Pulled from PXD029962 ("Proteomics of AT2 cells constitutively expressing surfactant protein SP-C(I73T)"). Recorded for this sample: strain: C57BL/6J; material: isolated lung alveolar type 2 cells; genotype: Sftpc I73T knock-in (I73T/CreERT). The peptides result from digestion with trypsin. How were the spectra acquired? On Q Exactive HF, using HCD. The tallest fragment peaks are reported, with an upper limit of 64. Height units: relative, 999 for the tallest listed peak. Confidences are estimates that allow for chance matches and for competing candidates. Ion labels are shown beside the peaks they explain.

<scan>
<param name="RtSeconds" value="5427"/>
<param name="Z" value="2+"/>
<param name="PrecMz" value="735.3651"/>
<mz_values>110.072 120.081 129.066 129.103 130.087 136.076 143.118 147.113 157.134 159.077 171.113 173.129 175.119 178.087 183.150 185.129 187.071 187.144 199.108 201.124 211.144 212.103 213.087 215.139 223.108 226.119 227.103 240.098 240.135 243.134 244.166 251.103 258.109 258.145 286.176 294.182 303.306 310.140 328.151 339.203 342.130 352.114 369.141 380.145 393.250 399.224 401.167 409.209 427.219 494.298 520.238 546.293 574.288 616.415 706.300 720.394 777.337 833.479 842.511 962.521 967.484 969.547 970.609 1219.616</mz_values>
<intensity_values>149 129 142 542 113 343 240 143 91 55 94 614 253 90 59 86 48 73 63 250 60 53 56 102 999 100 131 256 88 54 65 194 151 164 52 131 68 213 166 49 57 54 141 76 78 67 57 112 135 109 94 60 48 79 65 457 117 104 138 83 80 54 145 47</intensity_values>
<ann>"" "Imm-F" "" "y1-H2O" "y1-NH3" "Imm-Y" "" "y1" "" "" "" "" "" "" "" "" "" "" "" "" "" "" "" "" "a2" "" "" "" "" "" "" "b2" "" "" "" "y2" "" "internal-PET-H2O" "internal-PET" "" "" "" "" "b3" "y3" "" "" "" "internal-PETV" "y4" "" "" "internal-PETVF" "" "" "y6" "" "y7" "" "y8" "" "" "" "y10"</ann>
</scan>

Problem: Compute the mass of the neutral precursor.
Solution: 1468.716 Da; that is (m/z − 1.00728) times 2.

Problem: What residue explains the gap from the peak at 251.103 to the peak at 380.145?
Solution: It works out to 129.042, which fits glutamate (E) (residue mass 129.043).

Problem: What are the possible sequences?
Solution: SYEQELPETVFK
How sure: confident, 99%